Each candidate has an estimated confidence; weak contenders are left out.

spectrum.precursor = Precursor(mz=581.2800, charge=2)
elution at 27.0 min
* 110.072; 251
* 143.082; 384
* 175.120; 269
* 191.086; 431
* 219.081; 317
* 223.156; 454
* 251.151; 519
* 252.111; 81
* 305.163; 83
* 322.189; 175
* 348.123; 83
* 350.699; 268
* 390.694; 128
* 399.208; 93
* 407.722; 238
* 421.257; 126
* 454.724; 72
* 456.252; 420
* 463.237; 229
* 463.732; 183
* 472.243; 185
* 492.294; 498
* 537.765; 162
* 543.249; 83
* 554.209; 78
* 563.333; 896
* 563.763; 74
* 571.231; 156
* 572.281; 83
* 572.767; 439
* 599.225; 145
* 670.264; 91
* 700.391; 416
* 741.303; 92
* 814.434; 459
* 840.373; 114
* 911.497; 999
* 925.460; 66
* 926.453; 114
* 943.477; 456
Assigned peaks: 175.120 = y1, 322.189 = y2, 421.257 = y3, 492.294 = y4, 563.333 = y5, 700.391 = y6, 350.699 = y6 2+, 814.434 = y7, 407.722 = y7 2+, 943.477 = y8, 472.243 = y8 2+, 537.765 = y9 2+, 219.081 = b2, 348.123 = b3, 599.225 = b5, 670.264 = b6, 741.303 = b7, 840.373 = b8, 305.163 = y2-NH3, 399.208 = y7-NH3 2+, 926.453 = y8-NH3, 463.732 = y8-NH3 2+, 191.086 = a2, 571.231 = a5, 572.767 = precursor-NH3 2+, 143.082 = internal AA, 252.111 = internal NH, 110.072 = imm. H
Possible sequences:
#1 SMQ(deam)NHAAVFR: 99%
Chemical formula: C49H76N16O15S | Theoretical neutral mass: 1160.5397 Da | Precursor error: +5.0 ppm | Matched intensity: 69% | Taxon: Homo sapiens | Order taken from the database: none

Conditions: The biological source of the sample is Homo sapiens. Enzyme used for proteolysis: trypsin. Peptides were fragmented with HCD.